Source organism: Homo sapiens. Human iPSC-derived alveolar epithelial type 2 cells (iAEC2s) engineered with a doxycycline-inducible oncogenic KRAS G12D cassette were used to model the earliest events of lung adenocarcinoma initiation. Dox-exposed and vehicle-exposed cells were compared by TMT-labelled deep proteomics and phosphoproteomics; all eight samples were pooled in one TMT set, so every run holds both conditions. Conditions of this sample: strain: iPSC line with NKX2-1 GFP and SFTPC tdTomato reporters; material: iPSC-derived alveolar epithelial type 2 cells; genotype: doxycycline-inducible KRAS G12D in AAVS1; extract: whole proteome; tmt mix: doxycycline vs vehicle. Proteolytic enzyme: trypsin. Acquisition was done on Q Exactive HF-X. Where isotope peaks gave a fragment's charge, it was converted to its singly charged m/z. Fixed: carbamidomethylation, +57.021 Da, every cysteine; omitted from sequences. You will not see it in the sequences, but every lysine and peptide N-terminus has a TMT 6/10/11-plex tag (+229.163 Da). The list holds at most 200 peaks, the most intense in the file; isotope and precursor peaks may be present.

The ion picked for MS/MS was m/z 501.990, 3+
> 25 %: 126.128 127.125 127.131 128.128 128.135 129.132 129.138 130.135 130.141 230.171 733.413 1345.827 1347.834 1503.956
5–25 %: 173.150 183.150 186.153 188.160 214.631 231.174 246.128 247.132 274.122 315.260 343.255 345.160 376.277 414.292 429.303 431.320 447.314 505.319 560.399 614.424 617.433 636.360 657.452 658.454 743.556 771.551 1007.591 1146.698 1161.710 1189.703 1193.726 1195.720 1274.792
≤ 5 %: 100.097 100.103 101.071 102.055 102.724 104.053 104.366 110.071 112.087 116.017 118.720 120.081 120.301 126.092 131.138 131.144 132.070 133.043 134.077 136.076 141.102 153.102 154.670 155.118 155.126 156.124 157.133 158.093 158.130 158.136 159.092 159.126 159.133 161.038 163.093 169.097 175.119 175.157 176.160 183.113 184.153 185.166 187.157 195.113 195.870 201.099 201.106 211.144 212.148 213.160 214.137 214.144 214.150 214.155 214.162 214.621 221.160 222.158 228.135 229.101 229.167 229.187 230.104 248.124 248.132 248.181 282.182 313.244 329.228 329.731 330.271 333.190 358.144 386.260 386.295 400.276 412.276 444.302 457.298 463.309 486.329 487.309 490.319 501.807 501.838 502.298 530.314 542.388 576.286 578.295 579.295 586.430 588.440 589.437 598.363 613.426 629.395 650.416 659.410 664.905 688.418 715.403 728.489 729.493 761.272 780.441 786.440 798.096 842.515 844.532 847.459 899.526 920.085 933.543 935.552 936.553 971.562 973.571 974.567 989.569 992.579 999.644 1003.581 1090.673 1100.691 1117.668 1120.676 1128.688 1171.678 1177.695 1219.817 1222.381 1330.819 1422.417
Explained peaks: 102.055 = imm E, 104.053 = imm M, 126.128 = reporter, 127.125 = reporter, 127.131 = reporter, 128.128 = reporter, 128.135 = reporter, 129.132 = reporter, 129.138 = reporter, 130.135 = reporter, 130.141 = reporter, 131.138 = reporter, 131.144 = reporter, 230.171 = tag ion, 231.174 = tag ion M+1, 315.260 = a1, 343.255 = b1, 358.144 = PME internal, 376.277 = y1, 386.295 = a2, 414.292 = b2, 487.309 = y2-H2O, 505.319 = y2, 636.360 = y3, 715.403 = y4-H2O, 733.413 = y4, 743.556 = a3, 771.551 = b3, 999.644 = b5, 1090.673 = y5, 1100.691 = a6, 1128.688 = b6, 1161.710 = y6, 1503.956 = precursor
Best hit: LAKPMEK
Conf.: 0.99
Chemical formula: C60[13C]12H125N12[15N]3O16S | Monoisotopic mass: 1502.9463 Da | Matched intensity: 67% | Cleavages seen: 6 of 6 | Species: Homo sapiens | Neutral mass: 1502.948 Da | Order not fixed by the main ion series: none